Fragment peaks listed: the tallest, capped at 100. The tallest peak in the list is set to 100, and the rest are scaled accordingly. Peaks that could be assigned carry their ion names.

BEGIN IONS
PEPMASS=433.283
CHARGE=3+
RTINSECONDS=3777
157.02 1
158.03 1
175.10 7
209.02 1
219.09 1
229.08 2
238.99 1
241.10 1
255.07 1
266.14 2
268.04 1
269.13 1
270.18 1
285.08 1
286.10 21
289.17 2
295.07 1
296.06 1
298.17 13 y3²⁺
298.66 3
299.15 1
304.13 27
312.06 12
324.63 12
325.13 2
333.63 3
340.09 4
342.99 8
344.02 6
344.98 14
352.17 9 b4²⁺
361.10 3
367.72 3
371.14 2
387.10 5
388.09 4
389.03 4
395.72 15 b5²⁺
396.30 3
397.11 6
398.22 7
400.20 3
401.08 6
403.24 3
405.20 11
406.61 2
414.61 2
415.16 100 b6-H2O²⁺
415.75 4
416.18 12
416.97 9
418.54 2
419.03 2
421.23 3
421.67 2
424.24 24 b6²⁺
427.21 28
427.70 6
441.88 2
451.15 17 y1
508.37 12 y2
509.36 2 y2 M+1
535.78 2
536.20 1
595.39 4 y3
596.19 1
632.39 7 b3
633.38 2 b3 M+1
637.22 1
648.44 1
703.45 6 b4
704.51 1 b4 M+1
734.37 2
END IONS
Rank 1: [+304.2071]-ITIASGK[+304.2071]
Posterior probability: 95%
Next best: none close
PTMs: a TMTpro tag on the N-terminus and a TMTpro tag on K7; Calculated monoisotopic mass: 1296.8262 Da; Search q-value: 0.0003; Source protein: Elongation factor G (fusA, A0ABY3WDV1); Organism: Streptomyces formicae; Precursor neutral mass: 1296.827 Da

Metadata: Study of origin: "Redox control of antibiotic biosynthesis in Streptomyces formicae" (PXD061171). Sampled organism(s): Streptomyces formicae. Recorded for this sample: material: whole-cell biomass; medium: SFM agar; time: 5 days growth. Cleaved with trypsin. Instrument: Orbitrap Eclipse, CID. Expect fragment mass errors of up to 0.5 m/z.